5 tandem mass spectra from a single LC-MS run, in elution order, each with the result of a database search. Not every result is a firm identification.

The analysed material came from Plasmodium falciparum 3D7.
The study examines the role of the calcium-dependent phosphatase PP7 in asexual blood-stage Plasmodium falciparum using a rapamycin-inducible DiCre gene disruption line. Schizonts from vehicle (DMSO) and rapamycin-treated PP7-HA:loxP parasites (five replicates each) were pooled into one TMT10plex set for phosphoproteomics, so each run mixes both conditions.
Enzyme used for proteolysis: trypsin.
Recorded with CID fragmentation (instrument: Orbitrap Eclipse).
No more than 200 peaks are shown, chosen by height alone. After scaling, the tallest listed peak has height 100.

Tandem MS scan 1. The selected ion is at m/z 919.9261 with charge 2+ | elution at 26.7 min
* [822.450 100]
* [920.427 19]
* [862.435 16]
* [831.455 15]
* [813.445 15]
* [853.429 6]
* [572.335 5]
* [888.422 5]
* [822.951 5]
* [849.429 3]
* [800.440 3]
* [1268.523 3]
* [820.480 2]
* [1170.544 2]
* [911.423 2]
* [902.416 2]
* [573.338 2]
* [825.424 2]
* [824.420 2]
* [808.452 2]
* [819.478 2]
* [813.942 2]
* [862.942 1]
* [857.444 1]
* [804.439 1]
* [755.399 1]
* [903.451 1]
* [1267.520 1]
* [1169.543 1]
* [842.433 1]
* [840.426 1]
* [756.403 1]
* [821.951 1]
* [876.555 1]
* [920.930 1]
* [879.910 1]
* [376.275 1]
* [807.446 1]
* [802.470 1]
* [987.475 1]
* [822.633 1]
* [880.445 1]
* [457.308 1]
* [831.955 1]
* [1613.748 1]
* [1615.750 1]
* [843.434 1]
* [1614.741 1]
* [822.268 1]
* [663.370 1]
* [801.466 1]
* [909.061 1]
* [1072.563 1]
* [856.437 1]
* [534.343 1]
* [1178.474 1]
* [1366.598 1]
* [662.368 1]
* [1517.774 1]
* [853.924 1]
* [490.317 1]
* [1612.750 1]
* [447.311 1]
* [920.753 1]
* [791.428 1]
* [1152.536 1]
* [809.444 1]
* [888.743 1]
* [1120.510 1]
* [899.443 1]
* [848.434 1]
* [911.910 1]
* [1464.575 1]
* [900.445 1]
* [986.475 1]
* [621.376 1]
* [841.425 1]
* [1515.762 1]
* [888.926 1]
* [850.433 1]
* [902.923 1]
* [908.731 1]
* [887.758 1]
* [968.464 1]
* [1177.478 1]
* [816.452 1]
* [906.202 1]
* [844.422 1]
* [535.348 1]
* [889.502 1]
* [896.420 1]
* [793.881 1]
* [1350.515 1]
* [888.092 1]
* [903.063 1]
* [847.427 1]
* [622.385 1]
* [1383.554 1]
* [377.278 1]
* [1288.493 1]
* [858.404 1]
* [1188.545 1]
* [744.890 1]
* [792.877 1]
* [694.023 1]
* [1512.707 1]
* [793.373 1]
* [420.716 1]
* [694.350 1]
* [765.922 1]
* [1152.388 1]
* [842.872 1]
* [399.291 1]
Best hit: (+229.16)-ARDGGS(+79.97)S(+79.97)PTSSAK(+229.16) [speculative] / (+229.16)-ARDGGSS(+79.97)PTSS(+79.97)AK(+229.16) [speculative] / (+229.16)-ARDGGSS(+79.97)PTS(+79.97)SAK(+229.16) [speculative] / (+229.16)-ARDGGS(+79.97)SPTSS(+79.97)AK(+229.16) [speculative]
Positional isomers that this scan does not fully resolve.
Peak annotations, assuming the first:
376.28	y1
447.31	y2
534.34	y3
621.38	y4
819.48	y6
986.48	y7
1267.52	y10
457.31	b2
572.34	b3
801.47	y6-H2O
968.46	y7-H2O
1169.54	y10-H3PO4
755.40	b6-H3PO4
1120.51	b9-H3PO4
1288.49	b10-NH3
911.42	parent-NH3++
377.28	y1 isotope
535.35	y3 isotope
573.34	b3 isotope
622.39	y4 isotope
756.40	b6-H3PO4 isotope

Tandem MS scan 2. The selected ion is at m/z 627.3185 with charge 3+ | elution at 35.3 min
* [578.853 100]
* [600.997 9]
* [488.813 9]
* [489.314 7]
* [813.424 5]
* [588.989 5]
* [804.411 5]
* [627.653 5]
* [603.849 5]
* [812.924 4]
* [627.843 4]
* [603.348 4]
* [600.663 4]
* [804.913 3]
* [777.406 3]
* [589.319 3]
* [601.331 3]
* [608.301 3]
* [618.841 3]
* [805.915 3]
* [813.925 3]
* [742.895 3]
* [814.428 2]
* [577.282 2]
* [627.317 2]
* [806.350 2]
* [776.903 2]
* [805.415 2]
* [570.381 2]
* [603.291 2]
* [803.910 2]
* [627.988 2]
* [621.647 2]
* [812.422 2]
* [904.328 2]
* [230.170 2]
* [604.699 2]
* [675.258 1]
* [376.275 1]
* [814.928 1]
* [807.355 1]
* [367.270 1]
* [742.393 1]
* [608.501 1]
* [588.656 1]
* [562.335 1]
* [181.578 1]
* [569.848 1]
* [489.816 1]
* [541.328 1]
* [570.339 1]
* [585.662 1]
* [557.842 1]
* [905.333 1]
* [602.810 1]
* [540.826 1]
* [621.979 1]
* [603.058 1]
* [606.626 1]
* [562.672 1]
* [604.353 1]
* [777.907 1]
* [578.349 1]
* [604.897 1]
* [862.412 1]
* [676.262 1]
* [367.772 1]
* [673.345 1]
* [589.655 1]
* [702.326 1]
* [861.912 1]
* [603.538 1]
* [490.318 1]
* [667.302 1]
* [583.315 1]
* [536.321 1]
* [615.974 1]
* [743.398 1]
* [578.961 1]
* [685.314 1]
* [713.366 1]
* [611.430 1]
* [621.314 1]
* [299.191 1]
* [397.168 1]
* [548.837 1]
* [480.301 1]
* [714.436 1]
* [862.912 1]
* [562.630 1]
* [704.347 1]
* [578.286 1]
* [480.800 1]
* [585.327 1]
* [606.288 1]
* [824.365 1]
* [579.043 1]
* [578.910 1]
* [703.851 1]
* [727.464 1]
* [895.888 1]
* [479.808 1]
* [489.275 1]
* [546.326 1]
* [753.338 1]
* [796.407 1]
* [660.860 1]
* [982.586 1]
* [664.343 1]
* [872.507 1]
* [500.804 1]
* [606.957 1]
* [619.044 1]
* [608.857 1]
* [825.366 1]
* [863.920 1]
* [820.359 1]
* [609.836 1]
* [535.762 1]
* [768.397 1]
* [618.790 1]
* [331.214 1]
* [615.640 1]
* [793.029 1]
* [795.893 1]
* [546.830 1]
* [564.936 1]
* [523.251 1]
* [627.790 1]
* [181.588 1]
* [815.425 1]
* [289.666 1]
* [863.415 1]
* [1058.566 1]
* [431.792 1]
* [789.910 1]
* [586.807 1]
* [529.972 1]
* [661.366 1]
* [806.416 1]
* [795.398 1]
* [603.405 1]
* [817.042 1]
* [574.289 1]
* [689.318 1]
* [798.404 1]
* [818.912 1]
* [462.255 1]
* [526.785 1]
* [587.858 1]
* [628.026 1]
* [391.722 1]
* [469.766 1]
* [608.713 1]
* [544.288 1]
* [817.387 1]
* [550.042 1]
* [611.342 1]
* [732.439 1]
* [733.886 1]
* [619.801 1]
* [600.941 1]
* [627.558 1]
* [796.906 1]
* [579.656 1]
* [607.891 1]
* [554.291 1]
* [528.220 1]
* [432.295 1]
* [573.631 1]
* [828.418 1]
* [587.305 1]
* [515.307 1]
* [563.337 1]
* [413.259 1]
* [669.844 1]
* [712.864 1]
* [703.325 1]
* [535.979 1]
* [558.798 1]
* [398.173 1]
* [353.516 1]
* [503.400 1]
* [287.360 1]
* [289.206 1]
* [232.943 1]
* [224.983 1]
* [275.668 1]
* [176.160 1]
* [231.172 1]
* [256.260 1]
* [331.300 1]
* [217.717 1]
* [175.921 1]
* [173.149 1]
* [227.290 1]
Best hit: (+229.16)-S(+79.97)YDNDNEK(+229.16)K(+229.16) [good]
Molecular formula: C69[13C]12H130N16[15N]3O29P
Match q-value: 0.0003
Peak annotations:
376.28	y1
367.27	y2++
431.79	y3++
488.81	y4++
546.33	y5++
603.35	y6++
660.86	y7++
742.39	y8++
397.17	b1
675.26	b3
904.33	b5
479.81	y4-H2O++
480.30	y4-NH3++
733.89	y8-NH3++
462.26	b2-H3PO4
577.28	b3-H3PO4
806.35	b5-H3PO4
703.85	b8-H3PO4++
621.31	parent-H2O+++
621.65	parent-NH3+++
627.32	parent+++
230.17	whole tag
231.17	whole tag isotope
367.77	y2++ isotope
398.17	b1 isotope
432.30	y3++ isotope
480.80	y4-NH3++ isotope
489.31	y4++ isotope
489.82	y4++ 2nd isotope
490.32	y4++ 3rd isotope
546.83	y5++ isotope
578.29	b3-H3PO4 isotope
603.85	y6++ isotope
604.35	y6++ 2nd isotope
621.98	parent-NH3+++ isotope
627.65	parent+++ isotope
627.99	parent+++ 2nd isotope
661.37	y7++ isotope
676.26	b3 isotope
704.35	b8-H3PO4++ isotope
742.90	y8++ isotope
743.40	y8++ 2nd isotope
807.36	b5-H3PO4 isotope
905.33	b5 isotope

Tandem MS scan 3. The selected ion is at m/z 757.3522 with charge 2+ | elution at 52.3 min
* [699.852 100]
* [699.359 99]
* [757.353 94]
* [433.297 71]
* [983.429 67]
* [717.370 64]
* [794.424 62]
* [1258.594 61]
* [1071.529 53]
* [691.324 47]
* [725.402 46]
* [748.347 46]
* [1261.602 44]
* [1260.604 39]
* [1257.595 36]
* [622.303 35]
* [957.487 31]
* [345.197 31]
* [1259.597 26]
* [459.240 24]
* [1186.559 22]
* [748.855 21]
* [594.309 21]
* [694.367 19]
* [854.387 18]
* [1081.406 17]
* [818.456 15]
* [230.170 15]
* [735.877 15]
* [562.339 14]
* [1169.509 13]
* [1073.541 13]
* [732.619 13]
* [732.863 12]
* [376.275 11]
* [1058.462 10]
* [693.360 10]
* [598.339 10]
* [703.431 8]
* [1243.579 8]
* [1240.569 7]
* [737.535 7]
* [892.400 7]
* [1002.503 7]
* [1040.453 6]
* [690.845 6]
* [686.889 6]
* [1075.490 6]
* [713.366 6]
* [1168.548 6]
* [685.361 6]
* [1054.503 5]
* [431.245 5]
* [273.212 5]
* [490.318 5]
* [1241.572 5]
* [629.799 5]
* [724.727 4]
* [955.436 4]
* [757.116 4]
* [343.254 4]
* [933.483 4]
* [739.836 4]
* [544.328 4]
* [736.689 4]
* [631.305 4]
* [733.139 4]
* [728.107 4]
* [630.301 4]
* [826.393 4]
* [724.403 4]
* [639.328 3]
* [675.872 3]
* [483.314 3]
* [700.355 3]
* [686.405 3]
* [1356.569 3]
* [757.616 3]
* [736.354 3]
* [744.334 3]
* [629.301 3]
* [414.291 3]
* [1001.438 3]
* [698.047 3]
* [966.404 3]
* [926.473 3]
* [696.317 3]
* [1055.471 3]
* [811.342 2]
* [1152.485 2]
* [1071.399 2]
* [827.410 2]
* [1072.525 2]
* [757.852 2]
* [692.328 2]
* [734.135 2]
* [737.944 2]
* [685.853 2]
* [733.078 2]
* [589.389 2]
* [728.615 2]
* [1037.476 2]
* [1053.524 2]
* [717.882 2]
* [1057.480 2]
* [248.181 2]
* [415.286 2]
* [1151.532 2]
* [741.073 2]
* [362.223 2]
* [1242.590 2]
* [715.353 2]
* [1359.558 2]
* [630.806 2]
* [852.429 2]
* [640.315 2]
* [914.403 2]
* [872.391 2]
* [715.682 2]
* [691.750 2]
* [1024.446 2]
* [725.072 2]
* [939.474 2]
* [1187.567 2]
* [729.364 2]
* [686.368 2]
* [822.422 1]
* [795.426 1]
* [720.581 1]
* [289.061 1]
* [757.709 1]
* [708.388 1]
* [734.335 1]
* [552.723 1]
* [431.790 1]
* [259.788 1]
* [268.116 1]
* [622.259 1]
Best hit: (+229.16)-DNYS(+79.97)YEGK(+229.16) [firm]
Molecular formula: C58[13C]8H99N12[15N]2O24P
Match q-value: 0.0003
Peak annotations:
376.28	y1
433.30	y2
562.34	y3
725.40	y4
892.40	y5
1055.47	y6
1169.51	y7
345.20	b1
459.24	b2
622.30	b3
1081.41	b6
415.29	y2-H2O
544.33	y3-H2O
794.42	y5-H3PO4
957.49	y6-H3PO4
1071.53	y7-H3PO4
1152.49	y7-NH3
691.32	b4-H3PO4
854.39	b5-H3PO4
983.43	b6-H3PO4
1040.45	b7-H3PO4
431.25	a2
594.31	a3
748.35	parent-H2O++
757.35	parent++
230.17	whole tag
692.33	b4-H3PO4 isotope
748.86	parent-H2O++ isotope
757.85	parent++ isotope
795.43	y5-H3PO4 isotope
1072.53	y7-H3PO4 isotope

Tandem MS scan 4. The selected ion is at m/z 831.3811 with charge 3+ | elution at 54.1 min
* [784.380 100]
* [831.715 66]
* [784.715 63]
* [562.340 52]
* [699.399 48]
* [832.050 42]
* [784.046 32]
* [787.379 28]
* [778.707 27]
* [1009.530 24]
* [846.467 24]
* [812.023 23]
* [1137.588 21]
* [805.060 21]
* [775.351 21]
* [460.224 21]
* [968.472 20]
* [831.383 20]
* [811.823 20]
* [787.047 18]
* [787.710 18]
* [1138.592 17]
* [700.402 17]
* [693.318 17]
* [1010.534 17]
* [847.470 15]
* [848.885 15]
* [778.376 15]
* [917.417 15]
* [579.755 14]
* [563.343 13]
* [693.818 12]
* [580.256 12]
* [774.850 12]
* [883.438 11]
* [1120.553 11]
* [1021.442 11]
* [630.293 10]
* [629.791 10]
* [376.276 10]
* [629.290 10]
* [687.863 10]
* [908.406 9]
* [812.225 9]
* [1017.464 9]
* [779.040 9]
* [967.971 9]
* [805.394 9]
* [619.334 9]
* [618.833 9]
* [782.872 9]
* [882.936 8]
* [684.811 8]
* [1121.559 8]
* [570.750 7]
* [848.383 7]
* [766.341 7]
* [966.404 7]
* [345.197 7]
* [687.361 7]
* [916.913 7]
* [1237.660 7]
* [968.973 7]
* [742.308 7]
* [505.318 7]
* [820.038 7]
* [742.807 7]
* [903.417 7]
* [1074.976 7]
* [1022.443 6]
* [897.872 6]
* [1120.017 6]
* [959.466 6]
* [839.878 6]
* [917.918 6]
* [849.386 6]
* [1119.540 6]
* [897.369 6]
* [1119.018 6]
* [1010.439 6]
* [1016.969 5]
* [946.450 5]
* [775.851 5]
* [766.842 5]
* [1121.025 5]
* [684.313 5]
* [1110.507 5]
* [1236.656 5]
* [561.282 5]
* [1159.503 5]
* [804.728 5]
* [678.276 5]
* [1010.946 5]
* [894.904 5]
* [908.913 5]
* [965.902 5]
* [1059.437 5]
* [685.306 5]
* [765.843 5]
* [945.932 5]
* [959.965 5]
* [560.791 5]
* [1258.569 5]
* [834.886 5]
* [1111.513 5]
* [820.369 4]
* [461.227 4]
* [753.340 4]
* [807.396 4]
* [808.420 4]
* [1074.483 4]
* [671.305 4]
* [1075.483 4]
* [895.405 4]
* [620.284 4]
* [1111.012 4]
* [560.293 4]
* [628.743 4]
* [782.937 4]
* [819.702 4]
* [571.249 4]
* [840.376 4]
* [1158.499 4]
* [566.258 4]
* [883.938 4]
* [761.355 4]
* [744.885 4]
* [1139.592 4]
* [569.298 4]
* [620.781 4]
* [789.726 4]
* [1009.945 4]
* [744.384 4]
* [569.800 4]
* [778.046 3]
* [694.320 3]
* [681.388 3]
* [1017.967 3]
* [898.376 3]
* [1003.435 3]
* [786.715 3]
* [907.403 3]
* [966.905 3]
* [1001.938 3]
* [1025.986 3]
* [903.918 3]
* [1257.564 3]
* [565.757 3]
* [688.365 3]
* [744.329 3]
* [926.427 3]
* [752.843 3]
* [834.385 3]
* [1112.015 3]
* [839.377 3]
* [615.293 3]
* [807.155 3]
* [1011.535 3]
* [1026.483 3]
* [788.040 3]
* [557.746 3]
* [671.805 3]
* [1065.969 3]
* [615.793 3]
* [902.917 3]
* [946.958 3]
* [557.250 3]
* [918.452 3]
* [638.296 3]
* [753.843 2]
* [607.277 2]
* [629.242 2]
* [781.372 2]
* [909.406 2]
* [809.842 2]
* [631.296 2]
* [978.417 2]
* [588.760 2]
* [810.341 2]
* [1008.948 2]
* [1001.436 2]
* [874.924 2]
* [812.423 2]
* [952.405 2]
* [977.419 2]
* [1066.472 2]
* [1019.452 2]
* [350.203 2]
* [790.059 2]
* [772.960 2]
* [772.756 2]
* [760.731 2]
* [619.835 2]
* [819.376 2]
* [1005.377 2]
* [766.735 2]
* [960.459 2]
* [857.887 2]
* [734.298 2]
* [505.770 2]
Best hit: (+229.16)-DDTS(+79.97)NYNHVQYFHGEK(+229.16) [good]
Molecular formula: C101[13C]8H157N26[15N]2O37P
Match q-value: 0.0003
Peak annotations:
376.28	y1
505.32	y2
562.34	y3
699.40	y4
350.20	y4++
846.47	y5
1009.53	y6
1137.59	y7
569.30	y7++
1236.66	y8
618.83	y8++
687.36	y9++
744.38	y10++
882.94	y12++
1016.97	y14++
1074.48	y15++
345.20	b1
460.22	b2
1005.38	b6
628.74	b8++
678.28	b9++
742.31	b10++
897.37	b12++
965.90	b13++
681.39	y4-H2O
1120.55	y7-NH3
560.29	y7-H2O++
967.97	y14-H3PO4++
1065.97	y15-NH3++
630.29	b4-H3PO4
907.40	b6-H3PO4
1021.44	b7-H3PO4
1158.50	b8-H3PO4
579.76	b8-H3PO4++
1257.56	b9-H3PO4
629.29	b9-H3PO4++
693.32	b10-H3PO4++
774.85	b11-H3PO4++
848.38	b12-H3PO4++
916.91	b13-H3PO4++
1009.95	b15-H3PO4++
831.38	parent+++
461.23	b2 isotope
560.79	y7-H2O++ isotope
563.34	y3 isotope
569.80	y7++ isotope
580.26	b8-H3PO4++ isotope
619.33	y8++ isotope
619.84	y8++ 2nd isotope
629.24	b8++ isotope
629.79	b9-H3PO4++ isotope
631.30	b4-H3PO4 isotope
687.86	y9++ isotope
688.37	y9++ 2nd isotope
693.82	b10-H3PO4++ isotope
694.32	b10-H3PO4++ 2nd isotope
700.40	y4 isotope
742.81	b10++ isotope
744.89	y10++ isotope
775.35	b11-H3PO4++ isotope
775.85	b11-H3PO4++ 2nd isotope
847.47	y5 isotope
883.44	y12++ isotope
883.94	y12++ 2nd isotope
897.87	b12++ isotope
898.38	b12++ 2nd isotope
917.42	b13-H3PO4++ isotope
917.92	b13-H3PO4++ 2nd isotope
966.40	b13++ isotope
966.91	b13++ 2nd isotope
968.47	y14-H3PO4++ isotope
968.97	y14-H3PO4++ 2nd isotope
1010.44	b15-H3PO4++ isotope
1010.53	y6 isotope
1010.95	b15-H3PO4++ 2nd isotope
1011.54	y6 2nd isotope
1017.46	y14++ isotope
1017.97	y14++ 2nd isotope
1022.44	b7-H3PO4 isotope
1066.47	y15-NH3++ isotope
1074.98	y15++ isotope
1075.48	y15++ 2nd isotope
1121.56	y7-NH3 isotope
1138.59	y7 isotope
1139.59	y7 2nd isotope
1159.50	b8-H3PO4 isotope
1237.66	y8 isotope
1258.57	b9-H3PO4 isotope

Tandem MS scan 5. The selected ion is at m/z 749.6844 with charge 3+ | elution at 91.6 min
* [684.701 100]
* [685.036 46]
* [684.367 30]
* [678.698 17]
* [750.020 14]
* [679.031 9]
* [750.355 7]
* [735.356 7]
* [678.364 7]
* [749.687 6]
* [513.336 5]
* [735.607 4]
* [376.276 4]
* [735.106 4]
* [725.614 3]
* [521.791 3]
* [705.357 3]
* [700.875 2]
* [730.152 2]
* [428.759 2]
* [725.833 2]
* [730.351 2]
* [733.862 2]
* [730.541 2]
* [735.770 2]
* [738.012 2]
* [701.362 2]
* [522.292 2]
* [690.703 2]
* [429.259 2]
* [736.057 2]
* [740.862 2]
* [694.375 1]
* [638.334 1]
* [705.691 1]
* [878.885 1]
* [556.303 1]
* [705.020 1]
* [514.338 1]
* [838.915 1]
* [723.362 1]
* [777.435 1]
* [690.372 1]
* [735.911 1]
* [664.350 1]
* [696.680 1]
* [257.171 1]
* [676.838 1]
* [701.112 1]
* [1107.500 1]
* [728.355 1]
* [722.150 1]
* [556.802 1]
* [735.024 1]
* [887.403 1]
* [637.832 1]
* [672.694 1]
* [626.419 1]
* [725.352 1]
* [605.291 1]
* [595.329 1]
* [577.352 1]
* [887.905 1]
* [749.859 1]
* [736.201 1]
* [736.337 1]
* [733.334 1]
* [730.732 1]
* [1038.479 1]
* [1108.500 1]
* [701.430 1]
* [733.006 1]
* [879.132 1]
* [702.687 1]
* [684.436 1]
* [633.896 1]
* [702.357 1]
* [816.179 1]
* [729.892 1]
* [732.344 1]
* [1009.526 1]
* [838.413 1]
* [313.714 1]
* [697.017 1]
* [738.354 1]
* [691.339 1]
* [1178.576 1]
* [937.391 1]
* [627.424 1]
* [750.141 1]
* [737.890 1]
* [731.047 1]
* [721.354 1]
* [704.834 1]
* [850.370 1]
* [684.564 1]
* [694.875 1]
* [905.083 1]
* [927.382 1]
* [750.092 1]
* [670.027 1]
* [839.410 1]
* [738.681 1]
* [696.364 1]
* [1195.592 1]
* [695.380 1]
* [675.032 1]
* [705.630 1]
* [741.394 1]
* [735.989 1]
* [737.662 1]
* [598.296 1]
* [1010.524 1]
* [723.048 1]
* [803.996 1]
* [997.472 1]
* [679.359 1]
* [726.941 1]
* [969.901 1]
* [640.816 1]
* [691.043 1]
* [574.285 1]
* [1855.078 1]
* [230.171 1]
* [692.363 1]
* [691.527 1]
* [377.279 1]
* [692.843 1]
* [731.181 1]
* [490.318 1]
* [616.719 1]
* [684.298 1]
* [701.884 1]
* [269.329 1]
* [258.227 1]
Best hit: (+229.16)-TTYS(+79.97)LYS(+79.97)GETELHK(+229.16) [tentative] / (+229.16)-TT(+79.97)YSLYS(+79.97)GETELHK(+229.16) [speculative] / (+229.16)-T(+79.97)TYSLYS(+79.97)GETELHK(+229.16) [speculative]
Positional isomers that this scan does not fully resolve.
Peak annotations, assuming the first:
376.28	y1
513.34	y2
257.17	y2++
626.42	y3
313.71	y3++
428.76	y5++
521.79	y7++
605.29	y8++
595.33	b3
1038.48	b6
556.30	y8-H3PO4++
637.83	y9-H3PO4++
694.38	y10-H3PO4++
664.35	b4-H3PO4
777.44	b5-H3PO4
1107.50	b7-H3PO4
887.40	b13-H3PO4++
927.38	b13-H2O++
749.69	parent+++
230.17	whole tag
377.28	y1 isotope
429.26	y5++ isotope
514.34	y2 isotope
522.29	y7++ isotope
556.80	y8-H3PO4++ isotope
627.42	y3 isotope
638.33	y9-H3PO4++ isotope
694.88	y10-H3PO4++ isotope
695.38	y10-H3PO4++ 2nd isotope
750.02	parent+++ isotope
750.36	parent+++ 2nd isotope
887.91	b13-H3PO4++ isotope
1108.50	b7-H3PO4 isotope